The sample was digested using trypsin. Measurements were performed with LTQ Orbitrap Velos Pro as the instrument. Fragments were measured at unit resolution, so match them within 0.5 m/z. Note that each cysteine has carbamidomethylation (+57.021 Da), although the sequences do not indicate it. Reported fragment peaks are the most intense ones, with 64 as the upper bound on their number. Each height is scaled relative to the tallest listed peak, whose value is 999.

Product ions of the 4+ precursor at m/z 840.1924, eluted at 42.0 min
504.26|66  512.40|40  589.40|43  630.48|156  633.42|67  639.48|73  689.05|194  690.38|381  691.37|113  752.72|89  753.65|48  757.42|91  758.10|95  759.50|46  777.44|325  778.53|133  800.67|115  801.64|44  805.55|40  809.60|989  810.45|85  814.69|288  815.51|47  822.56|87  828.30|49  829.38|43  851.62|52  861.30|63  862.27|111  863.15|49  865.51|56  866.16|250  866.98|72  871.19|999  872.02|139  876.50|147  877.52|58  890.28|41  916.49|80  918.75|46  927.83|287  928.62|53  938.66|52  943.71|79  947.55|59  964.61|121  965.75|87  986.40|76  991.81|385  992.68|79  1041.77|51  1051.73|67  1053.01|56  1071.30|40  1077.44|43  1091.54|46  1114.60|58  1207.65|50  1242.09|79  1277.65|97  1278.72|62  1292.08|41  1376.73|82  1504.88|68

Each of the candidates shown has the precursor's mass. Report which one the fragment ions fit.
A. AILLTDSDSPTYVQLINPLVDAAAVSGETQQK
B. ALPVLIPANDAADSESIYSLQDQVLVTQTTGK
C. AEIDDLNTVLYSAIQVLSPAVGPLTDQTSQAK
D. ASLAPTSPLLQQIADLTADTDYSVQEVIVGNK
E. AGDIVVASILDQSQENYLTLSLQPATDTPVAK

Answer: A, AILLTDSDSPTYVQLINPLVDAAAVSGETQQK.

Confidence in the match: almost certain, 99%
Fragment assignments: 871.19 -> y17^2 | 809.60 -> b15^2 | 991.81 -> y19^2 | 690.38 -> y6 | 777.44 -> y7 | 814.69 -> y16^2 | 927.83 -> y18^2 | 866.16 -> b16^2 | 689.05 -> b13^2 | 876.50 -> y8 | 778.53 -> y7 isotope | 691.37 -> y6 isotope | 1277.65 -> b12 | 757.42 -> y15^2 | 1376.73 -> b13 | 916.49 -> b9 | 1504.88 -> b14 | 633.42 -> y5 | 504.26 -> y4 | 1278.72 -> b12 isotope | 947.55 -> y9 | 877.52 -> y8 isotope | 1114.60 -> b11 | 512.40 -> b5